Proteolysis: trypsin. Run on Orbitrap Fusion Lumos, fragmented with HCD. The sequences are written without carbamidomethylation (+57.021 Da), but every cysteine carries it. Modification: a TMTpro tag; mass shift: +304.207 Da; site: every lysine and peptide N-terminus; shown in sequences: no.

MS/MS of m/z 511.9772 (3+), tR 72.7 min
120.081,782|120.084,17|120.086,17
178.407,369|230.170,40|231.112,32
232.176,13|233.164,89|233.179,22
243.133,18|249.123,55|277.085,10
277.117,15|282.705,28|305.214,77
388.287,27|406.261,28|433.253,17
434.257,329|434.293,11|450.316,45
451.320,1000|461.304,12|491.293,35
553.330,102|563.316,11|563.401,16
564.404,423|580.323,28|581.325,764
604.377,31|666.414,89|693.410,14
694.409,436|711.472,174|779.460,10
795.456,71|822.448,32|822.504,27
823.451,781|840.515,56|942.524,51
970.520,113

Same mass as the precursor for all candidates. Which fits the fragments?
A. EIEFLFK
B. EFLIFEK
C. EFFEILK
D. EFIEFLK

Answer: D (EFIEFLK).

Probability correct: 0.99
Interpreted peaks: imm F = 120.081, IE internal = 243.133, EF-CO internal = 249.123, EF internal = 277.117, y2^2 = 282.705, whole tag = 305.214, a1 = 406.261, b1 = 434.257, y1-NH3 = 434.293, y1 = 451.320, a2 = 553.330, b2-H2O = 563.316, y2 = 564.404, b2 = 581.325, a3 = 666.414, b3 = 694.409, y3 = 711.472, a4 = 795.456, y4-H2O = 822.504, b4 = 823.451, y4 = 840.515, a5 = 942.524, b5 = 970.520